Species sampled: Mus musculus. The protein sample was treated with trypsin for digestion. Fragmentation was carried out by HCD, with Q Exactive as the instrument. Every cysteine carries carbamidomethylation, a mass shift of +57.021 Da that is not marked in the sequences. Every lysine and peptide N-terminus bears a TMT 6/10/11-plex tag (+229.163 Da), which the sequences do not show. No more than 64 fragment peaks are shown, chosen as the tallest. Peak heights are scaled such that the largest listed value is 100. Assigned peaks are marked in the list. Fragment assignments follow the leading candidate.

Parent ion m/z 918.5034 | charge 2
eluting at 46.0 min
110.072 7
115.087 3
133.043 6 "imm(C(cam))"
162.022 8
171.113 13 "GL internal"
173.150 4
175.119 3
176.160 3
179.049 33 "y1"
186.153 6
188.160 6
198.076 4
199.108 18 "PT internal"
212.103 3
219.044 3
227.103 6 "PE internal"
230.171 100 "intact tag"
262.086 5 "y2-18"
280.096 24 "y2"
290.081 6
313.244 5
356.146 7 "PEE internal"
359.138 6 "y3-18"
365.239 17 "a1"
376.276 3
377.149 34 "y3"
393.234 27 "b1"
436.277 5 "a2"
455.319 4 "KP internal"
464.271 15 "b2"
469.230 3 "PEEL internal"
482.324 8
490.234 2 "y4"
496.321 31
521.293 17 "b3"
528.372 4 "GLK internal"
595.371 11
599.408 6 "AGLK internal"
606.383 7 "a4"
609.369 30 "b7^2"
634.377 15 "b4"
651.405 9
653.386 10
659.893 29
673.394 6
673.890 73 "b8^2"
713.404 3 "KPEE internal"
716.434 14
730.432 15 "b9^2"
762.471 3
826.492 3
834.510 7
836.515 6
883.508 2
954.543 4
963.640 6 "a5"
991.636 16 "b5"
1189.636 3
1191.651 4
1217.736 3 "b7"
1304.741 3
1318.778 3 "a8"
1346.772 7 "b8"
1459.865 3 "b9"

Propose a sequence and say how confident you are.
YAGLKPEELPTC
Confidence in the match: 99%

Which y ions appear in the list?
y1, y2, y3 and y4.

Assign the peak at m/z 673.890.
m/z 673.890 represents b8^2, namely the first 8 residues (YAGLKPEE), charge 2+.

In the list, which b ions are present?
b1, b2, b3, b4, b5, b7, b8 and b9.

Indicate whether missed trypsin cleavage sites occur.
None were missed.